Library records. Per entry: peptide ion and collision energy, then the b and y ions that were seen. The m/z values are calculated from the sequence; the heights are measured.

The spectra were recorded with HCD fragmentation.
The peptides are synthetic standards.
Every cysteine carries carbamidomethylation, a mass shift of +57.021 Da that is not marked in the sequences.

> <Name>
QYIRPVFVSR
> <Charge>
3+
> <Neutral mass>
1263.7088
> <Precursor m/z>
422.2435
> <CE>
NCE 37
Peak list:
175.119:980 "y1"
262.151:500 "y2"
352.708:70 "y6 2+"
361.219:580 "y3"
405.213:70 "b3"
430.759:340 "y7 2+"
487.301:630 "y8 2+"
508.288:1000 "y4"
568.832:360 "y9 2+"
607.356:170 "y5"
704.409:800 "y6"

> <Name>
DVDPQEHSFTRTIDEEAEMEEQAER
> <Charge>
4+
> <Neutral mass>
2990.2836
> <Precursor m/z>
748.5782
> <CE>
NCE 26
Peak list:
175.119:240 "y1"
215.103:120 "b2"
304.162:130 "y2"
330.130:50 "b3"
375.199:200 "y3"
381.175:40 "y6 2+"
446.695:190 "y7 2+"
503.257:250 "y4"
546.735:40 "y9 2+"
555.241:30 "b5"
632.300:500 "y5"
761.342:480 "y6"
821.379:150 "b14 2+"
885.900:250 "b15 2+"
888.061:140 "y22 3+"
892.383:340 "y7"
926.403:250 "y23 3+"
950.421:580 "b16 2+"
985.940:600 "b17 2+"
1021.425:110 "y8"
1050.461:1000 "b18 2+"
1115.981:140 "b19 2+"
1180.503:100 "b20 2+"

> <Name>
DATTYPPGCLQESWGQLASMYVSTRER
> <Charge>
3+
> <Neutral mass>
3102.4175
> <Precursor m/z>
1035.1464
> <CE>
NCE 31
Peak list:
175.119:56 "y1"
187.071:69 "b2"
288.119:42 "b3"
389.167:28 "b4"
552.230:28 "b5"
749.378:28 "y13 2+"
842.417:14 "y14 2+"
885.933:28 "y15 2+"
950.455:28 "y16 2+"
1014.484:28 "y17 2+"
1071.026:28 "y18 2+"
1151.041:28 "y19 2+"
1179.552:83 "y20 2+"
1199.584:28 "y10"
1228.078:222 "y21 2+"
1276.605:1000 "y22 2+"
1358.136:42 "y23 2+"
1408.660:28 "y24 2+"

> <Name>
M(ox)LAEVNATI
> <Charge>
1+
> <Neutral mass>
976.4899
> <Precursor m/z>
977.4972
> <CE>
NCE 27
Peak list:
261.127:580 "b2"
332.164:480 "b3"
418.230:50 "y4"
461.206:1000 "b4"
517.298:60 "y5"
560.275:570 "b5"
674.318:220 "b6"
717.378:80 "y7"
745.355:580 "b7"
846.403:170 "b8"

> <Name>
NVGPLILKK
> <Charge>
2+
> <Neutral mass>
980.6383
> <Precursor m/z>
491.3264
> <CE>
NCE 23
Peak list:
147.113:40 "y1"
214.119:380 "b2"
271.140:50 "b3"
275.208:20 "y2"
356.260:10 "y6 2+"
384.771:100 "y7 2+"
388.292:30 "y3"
434.305:110 "y8 2+"
501.376:10 "y4"
594.361:20 "b6"
707.445:10 "b7"
711.513:160 "y6"
768.534:1000 "y7"
835.540:10 "b8"
867.603:10 "y8"

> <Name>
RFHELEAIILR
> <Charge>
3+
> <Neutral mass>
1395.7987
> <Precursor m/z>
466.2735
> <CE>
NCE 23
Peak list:
175.119:70 "y1"
221.121:60 "b3 2+"
257.689:50 "y4 2+"
285.643:490 "b4 2+"
288.203:140 "y2"
293.208:40 "y5 2+"
304.177:20 "b2"
342.185:620 "b5 2+"
357.729:20 "y6 2+"
401.287:540 "y3"
406.706:1000 "b6 2+"
414.271:60 "y7 2+"
441.236:240 "b3"
442.225:800 "b7 2+"
478.792:20 "y8 2+"
498.767:150 "b8 2+"
514.371:430 "y4"
547.322:20 "y9 2+"
555.309:40 "b9 2+"
570.278:310 "b4"
585.408:710 "y5"
683.362:100 "b5"
714.451:610 "y6"
812.405:70 "b6"
827.535:130 "y7"
883.442:130 "b7"
956.578:30 "y8"
996.526:20 "b8"

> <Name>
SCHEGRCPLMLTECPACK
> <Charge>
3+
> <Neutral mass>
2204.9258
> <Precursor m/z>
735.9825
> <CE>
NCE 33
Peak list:
147.113:300 "y1"
248.070:170 "b2"
307.143:600 "y2"
378.181:70 "y3"
385.129:150 "b3"
444.166:440 "b7 2+"
475.233:940 "y4"
492.692:230 "b8 2+"
514.171:80 "b4"
549.234:1000 "b9 2+"
614.755:470 "b10 2+"
635.264:510 "y5"
671.297:350 "b11 2+"
721.820:160 "b12 2+"
764.307:240 "y6"
786.342:80 "b13 2+"
846.888:280 "y14 2+"
865.354:690 "y7"
866.357:440 "b14 2+"
887.325:60 "b7"
911.409:400 "y15 2+"
978.438:520 "y8"
979.939:380 "y16 2+"
1097.462:170 "b9"
1109.479:290 "y9"
1228.502:100 "b10"

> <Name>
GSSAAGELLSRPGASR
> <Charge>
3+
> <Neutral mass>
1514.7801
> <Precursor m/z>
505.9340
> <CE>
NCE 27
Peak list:
145.061:40 "b2"
175.119:10 "y1"
232.093:10 "b3"
303.130:30 "b4"
322.185:20 "y6 2+"
365.701:50 "y7 2+"
374.167:30 "b5"
422.243:70 "y8 2+"
478.785:130 "y9 2+"
487.262:70 "y5"
543.307:100 "y10 2+"
571.817:1000 "y11 2+"
607.336:960 "y12 2+"
642.855:360 "y13 2+"
643.363:200 "y6"
686.371:340 "y14 2+"